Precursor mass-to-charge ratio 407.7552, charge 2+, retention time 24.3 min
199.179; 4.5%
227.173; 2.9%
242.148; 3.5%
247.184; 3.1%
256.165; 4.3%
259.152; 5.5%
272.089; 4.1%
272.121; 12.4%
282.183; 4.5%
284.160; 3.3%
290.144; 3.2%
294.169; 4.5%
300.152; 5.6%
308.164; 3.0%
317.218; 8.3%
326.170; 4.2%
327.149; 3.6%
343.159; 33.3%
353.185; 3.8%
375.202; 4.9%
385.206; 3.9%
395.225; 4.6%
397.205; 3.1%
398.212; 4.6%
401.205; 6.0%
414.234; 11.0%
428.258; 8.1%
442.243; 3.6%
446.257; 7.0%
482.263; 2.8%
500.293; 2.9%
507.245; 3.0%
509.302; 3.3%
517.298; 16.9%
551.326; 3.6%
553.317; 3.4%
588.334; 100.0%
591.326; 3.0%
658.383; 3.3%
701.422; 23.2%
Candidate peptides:
- LLAAEAVK (confidence 99%)
Modifications: none | Calculated monoisotopic mass: 813.4960 Da | Precursor mass error: -0.2 ppm | From protein: Parvulin-like PPIase (CCNA_03163, A0A0H3CAX1) | Precursor neutral mass: 813.496 Da | Stretches of unproven order: A6-K8
Annotation:
317.218 y3 +AVK
446.257 y4 +E
517.298 y5 +A
259.152 y5^2+
588.334 y6 +A
701.422 y7 +L
227.173 b2 +LL
428.258 y4-H2O
551.326 b6-H2O
199.179 a2
256.165 internal LAA
300.152 internal EAV
343.159 internal AAEA
385.206 internal LAAE

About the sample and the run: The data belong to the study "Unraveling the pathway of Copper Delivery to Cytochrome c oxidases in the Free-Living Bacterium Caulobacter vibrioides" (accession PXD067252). Species sampled: Caulobacter vibrioides NA1000. Recorded for this sample: strain: NA1000; material: whole cells. Enzyme: trypsin. Recorded on timsTOF Pro.